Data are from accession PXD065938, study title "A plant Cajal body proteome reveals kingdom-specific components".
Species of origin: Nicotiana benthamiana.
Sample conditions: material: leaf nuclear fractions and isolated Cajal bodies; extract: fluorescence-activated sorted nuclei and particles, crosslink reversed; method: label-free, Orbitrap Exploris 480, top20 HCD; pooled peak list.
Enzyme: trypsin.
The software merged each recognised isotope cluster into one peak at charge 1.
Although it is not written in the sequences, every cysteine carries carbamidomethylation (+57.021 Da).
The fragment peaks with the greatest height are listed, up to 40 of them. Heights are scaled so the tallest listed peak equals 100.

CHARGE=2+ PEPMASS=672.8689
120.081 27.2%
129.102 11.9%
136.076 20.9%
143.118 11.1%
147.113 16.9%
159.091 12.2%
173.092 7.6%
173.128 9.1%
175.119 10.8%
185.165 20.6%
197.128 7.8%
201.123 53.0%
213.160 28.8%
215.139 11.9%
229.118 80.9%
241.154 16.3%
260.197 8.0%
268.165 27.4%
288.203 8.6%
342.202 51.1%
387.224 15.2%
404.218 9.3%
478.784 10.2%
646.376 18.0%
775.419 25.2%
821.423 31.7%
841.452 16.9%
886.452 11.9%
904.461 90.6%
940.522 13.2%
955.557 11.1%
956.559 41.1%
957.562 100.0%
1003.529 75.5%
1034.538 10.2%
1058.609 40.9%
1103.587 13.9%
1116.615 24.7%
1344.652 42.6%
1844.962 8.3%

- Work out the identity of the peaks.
  y1 +K (147.113) | y2 +L (260.197) | y6 (646.376) | y7 +E (775.419) | y8 +E (904.461) | y9 +V (1003.529) | y10 +L (1116.615) | b2 +DL (229.118) | b3 +L (342.202) | y1-H2O (129.102) | y8-H2O (886.452) | a2 (201.123) | internal LV-CO (185.165) | internal LV (213.160)

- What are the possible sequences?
  DLLVEEGSEILK (confident, 99%)

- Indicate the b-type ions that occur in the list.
  b2 and b3.

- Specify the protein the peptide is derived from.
  ATP-dependent helicase BRM (LOC104238854, A0A1U7XYM9, Nicotiana sylvestris), residues 711 to 722; the same sequence is also encoded elsewhere (other genes: 1).

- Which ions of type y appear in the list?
  y1, y2, y6, y7, y8, y9 and y10.

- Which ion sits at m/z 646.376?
  For m/z 646.376, the assignment is y6: the last 6 residues (GSEILK), charge 1+.